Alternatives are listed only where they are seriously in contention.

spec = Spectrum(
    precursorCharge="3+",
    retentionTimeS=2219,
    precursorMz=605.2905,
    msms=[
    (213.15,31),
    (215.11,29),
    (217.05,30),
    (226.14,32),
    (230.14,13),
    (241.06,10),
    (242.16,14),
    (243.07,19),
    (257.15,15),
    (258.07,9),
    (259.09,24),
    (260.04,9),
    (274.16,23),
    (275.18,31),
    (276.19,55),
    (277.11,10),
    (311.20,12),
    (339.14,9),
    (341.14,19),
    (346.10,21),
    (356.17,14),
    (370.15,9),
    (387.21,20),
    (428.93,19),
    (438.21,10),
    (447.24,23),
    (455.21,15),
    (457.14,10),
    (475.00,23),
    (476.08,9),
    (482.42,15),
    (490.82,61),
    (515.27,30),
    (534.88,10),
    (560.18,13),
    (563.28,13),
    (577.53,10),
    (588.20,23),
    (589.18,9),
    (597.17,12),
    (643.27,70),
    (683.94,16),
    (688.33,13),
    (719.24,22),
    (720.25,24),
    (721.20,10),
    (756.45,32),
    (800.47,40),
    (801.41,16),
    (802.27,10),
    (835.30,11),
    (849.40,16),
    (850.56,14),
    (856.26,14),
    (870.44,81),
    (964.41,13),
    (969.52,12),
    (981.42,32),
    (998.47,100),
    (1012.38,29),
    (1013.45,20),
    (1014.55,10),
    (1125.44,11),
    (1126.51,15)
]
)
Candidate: TISEEELYEC(+57.02)LGDKK, 0.99
Modified residues: carbamidomethylation on C10 | Calculated mass: 1812.8451 Da | Precursor mass error: +2.5 ppm | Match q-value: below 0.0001 | From protein: SPbeta prophage-derived uncharacterized protein YopR (yopR, O34558)
Assignments: 215.11: b2+; 257.15: y2-H2O+; 274.16: a3+; 275.18: y2+; 447.24: y4+; 560.18: b5+ or y5+; 563.28: y9++; 720.25: y6+; 721.20: y6+ M+1; 800.47: y13++; 849.40: y7+; 1012.38: y8+; 1013.45: y8+ M+1; 1125.44: y9+

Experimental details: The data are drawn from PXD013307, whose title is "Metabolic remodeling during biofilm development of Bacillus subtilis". The biological material was derived from Bacillus subtilis subsp. subtilis NCIB 3610 = ATCC 6051 = DSM 10. Sample details: strain: NCIB 3610; material: pellicle biofilm cells; time: 28 h. Peptides were generated by digestion with trypsin. Fragmentation: HCD. MS2 resolution: low (0.5 m/z tolerance).